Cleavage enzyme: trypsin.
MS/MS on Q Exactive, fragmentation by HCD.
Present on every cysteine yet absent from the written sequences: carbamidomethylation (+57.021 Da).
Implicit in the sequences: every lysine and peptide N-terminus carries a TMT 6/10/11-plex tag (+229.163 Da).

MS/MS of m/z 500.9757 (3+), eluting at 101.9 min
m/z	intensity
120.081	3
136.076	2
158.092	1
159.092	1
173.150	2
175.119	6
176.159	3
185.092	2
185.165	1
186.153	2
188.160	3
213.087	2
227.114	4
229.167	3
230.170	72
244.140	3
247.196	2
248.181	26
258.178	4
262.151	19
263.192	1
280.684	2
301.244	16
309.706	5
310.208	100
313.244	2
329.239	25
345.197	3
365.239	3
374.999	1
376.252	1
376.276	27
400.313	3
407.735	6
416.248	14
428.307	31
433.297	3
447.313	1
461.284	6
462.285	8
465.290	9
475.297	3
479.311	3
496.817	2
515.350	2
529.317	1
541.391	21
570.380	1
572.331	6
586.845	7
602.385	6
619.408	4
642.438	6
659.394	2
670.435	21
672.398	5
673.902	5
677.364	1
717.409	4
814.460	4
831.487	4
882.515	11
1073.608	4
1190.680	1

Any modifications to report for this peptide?
No modifications to list.

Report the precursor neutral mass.
1499.905 Da, from (m/z − 1.00728) × 3.

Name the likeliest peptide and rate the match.
VVLEPDSRK (confidence 0.99)

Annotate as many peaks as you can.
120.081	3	n/a
136.076	2	n/a
158.092	1	n/a
159.092	1	n/a
173.150	2	n/a
175.119	6	n/a
176.159	3	n/a
185.092	2	internal PD-CO
185.165	1	n/a
186.153	2	n/a
188.160	3	n/a
213.087	2	internal PD
227.114	4	n/a
229.167	3	n/a
230.170	72	cleaved tag
244.140	3	internal SR
247.196	2	n/a
248.181	26	n/a
258.178	4	y(2)-NH3++
262.151	19	n/a
263.192	1	n/a
280.684	2	n/a
301.244	16	a(1)
309.706	5	n/a
310.208	100	y(3)++
313.244	2	n/a
329.239	25	b(1)
345.197	3	n/a
365.239	3	n/a
374.999	1	n/a
376.252	1	n/a
376.276	27	y(1)
400.313	3	a(2)
407.735	6	y(5)-NH3++
416.248	14	y(5)++
428.307	31	b(2)
433.297	3	n/a
447.313	1	n/a
461.284	6	n/a
462.285	8	n/a
465.290	9	n/a
475.297	3	n/a
479.311	3	n/a
496.817	2	n/a
515.350	2	y(2)-NH3
529.317	1	n/a
541.391	21	b(3)
570.380	1	n/a
572.331	6	n/a
586.845	7	y(8)++
602.385	6	y(3)-NH3
619.408	4	y(3)
642.438	6	a(4)
659.394	2	n/a
670.435	21	b(4)
672.398	5	n/a
673.902	5	n/a
677.364	1	n/a
717.409	4	y(4)-NH3
814.460	4	y(5)-NH3
831.487	4	y(5)
882.515	11	b(6)
1073.608	4	y(7)
1190.680	1	n/a

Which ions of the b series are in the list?
b1, b2, b3, b4 and b6.

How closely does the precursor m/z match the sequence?
The calculated m/z equals 500.9765; accordingly, the error equals -1.6 ppm.

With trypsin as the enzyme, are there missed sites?
missed=1; after R8.